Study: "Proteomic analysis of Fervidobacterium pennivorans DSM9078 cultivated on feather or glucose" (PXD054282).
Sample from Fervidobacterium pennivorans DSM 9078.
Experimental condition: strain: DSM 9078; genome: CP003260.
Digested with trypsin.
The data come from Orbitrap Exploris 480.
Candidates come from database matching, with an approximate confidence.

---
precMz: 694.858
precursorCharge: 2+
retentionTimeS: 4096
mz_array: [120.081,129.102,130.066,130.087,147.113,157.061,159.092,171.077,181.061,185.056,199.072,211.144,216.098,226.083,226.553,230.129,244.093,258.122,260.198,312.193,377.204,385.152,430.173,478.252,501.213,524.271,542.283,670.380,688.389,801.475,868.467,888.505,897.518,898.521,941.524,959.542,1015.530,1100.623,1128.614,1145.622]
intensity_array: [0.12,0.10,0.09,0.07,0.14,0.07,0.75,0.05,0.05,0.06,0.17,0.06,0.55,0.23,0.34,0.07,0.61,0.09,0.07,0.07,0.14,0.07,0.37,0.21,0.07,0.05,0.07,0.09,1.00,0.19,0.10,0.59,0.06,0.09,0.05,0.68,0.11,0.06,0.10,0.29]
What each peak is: 147.11 is y1 | 377.20 is y3 | 478.25 is y4 | 688.39 is y6 | 801.48 is y7 | 888.51 is y8 | 959.54 is y9 | 1145.62 is y10 | 244.09 is b2 | 430.17 is b3 | 501.21 is b4 | 129.10 is y1-H2O | 130.09 is y1-NH3 | 670.38 is y6-H2O | 941.52 is y9-H2O | 226.08 is b2-H2O | 216.10 is a2 | 211.14 is int(LP) | 230.13 is int(WA-CO) | 258.12 is int(WA) | 312.19 is int(PLT) | 542.28 is int(PLTTE) | 159.09 is imm W
Proposed sequence: NEWASLPLTTEK (high)
Mods: none; Formula: C62H97N15O21; Matched intensity: 80%; Bonds covered: 8 of 11; Protein match: Carbohydrate ABC transporter substrate-binding protein, CUT1 family (Ferpe_0815, H9UBN8); Organism: Fervidobacterium pennivorans